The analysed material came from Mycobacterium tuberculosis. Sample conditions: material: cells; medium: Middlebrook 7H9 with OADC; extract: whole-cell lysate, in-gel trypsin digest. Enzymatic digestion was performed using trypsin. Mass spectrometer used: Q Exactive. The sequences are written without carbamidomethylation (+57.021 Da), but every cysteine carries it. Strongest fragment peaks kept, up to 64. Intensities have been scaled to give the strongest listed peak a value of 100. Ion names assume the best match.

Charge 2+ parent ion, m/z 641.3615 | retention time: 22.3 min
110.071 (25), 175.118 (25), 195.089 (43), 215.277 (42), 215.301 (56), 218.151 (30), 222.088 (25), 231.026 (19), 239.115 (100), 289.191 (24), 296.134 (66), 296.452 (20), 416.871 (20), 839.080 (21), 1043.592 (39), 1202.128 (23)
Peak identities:
b2: 239.115
b3: 296.134
internal HG: 195.089
y11: 1043.592
y2: 218.151
imm(H): 110.071
y3: 289.191
ID: THGVILTEAAAAK
How sure: 90%
Share of listed intensity explained: 57% | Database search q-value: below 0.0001 | Taxon: Mycobacterium tuberculosis | Order taken from the database: T1-H2, V4-A10, A12-K13